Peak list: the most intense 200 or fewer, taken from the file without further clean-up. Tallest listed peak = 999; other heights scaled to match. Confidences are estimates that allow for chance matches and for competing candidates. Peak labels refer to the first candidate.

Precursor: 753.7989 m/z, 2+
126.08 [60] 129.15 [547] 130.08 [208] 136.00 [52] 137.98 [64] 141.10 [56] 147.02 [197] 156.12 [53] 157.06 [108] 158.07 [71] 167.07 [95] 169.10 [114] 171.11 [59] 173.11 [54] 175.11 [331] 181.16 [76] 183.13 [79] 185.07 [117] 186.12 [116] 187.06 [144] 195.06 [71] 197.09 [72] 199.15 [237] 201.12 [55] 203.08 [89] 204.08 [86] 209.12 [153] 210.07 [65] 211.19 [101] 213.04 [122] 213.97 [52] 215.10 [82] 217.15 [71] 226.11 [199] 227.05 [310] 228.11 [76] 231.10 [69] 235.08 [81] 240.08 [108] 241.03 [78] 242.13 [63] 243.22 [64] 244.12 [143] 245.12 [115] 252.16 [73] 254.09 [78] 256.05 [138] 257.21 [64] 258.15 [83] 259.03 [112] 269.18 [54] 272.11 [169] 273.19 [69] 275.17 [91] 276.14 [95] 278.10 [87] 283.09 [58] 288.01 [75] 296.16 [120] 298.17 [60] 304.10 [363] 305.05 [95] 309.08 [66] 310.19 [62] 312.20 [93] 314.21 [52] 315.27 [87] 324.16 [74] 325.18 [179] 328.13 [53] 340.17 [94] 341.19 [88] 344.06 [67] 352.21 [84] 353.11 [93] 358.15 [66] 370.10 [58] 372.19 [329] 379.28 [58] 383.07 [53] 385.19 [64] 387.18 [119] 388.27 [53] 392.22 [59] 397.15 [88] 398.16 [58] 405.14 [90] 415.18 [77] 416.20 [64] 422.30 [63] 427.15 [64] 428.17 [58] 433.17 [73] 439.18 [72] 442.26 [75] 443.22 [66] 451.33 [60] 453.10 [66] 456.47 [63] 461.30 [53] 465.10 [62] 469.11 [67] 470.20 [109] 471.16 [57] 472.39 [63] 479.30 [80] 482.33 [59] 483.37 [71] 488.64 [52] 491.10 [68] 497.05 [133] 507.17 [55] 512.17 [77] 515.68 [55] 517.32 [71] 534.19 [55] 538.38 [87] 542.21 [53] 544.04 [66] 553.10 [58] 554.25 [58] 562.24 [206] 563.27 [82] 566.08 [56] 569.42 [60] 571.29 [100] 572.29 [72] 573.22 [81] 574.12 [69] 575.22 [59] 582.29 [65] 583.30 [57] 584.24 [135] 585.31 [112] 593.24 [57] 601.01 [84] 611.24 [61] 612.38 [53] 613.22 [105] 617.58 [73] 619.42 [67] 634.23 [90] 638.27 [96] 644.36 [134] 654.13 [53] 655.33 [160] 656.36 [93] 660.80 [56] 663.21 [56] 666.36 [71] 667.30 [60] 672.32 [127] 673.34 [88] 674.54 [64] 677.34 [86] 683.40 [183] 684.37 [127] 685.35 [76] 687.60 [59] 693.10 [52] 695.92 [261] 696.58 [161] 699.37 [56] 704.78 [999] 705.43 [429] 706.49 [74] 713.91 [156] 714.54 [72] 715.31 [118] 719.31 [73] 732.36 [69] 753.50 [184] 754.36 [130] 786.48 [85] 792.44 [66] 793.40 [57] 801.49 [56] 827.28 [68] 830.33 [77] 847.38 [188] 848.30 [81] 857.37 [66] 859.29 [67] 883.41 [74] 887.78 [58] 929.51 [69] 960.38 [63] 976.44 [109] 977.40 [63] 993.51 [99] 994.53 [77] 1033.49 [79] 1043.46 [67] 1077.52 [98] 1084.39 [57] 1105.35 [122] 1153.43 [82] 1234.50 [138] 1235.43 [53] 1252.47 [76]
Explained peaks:
mz,ion
175.11,y1 +R
304.10,y2 +E
433.17,y3 +E
562.24,y4 +E
677.34,y5 +D
1084.39,y8 +FEM
256.05,b2 +RV
699.37,b5 +S[Phospho]FE
830.33,b6 +M
157.06,y1-H2O
1153.43,y9-H3PO4
1252.47,y10-H3PO4
325.18,b3-H3PO4
405.14,b3-H2O
472.39,b4-H3PO4
732.36,b6-H3PO4
847.38,b7-H3PO4
976.44,b8-H3PO4
1105.35,b9-H3PO4
1234.50,b10-H3PO4
129.15,a1
542.21,a4
704.78,parent-H3PO4²⁺
563.27,y4 M+1
848.30,b7-H3PO4 M+1
977.40,b8-H3PO4 M+1
1235.43,b10-H3PO4 M+1
Suggested sequence: RVS[Phospho]FEMDEEER (99%)
Mods: phosphorylation on S3
Formula: C58H92N17O26PS
Intensity explained: 23%
Bond coverage: 8 of 10
Source protein: MICOS complex subunit Mic25 (Chchd6, Q91VN4)
Protein positions: 11-21
Neutral mass: 1505.583 Da

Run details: This one is from Mus musculus. Instrument for these spectra: Orbitrap Fusion Lumos. Fragments were measured at unit resolution, so match them within 0.5 m/z.